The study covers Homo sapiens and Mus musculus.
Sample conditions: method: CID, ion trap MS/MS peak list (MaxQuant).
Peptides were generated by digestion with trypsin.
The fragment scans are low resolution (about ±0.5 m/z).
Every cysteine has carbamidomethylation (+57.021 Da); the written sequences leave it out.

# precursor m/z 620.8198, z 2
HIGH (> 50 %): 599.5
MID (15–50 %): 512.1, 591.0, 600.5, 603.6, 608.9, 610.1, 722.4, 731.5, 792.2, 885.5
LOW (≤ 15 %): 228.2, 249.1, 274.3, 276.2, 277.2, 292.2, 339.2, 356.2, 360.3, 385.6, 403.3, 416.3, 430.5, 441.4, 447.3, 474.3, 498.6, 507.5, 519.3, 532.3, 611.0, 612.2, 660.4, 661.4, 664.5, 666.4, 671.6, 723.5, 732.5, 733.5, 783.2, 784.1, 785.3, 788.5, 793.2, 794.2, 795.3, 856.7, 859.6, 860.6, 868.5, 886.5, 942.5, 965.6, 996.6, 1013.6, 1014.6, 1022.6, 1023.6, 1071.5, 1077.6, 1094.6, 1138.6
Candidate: LNQYFQK(carb)EK
Assignment confidence: 90%
Modified residues: carbamylation on K7; Formula: C56H85N15O17; Precursor error: +0.2 ppm; Observed mass: 1239.625 Da; Order not shown by the fragments: L1-N2
Assigned peaks: 228.2 = b2; 276.2 = y2; 339.2 = b3-NH3; 356.2 = b3; 447.3 = y3; 498.6 = y7-H2O++; 507.5 = y7++; 519.3 = b4; 666.4 = b5; 722.4 = y5; 723.5 = y5 isotope; 868.5 = y6-NH3; 885.5 = y6; 886.5 = y6 isotope; 965.6 = b7; 996.6 = y7-NH3; 1013.6 = y7; 1014.6 = y7 isotope; 1077.6 = b8-NH3; 1094.6 = b8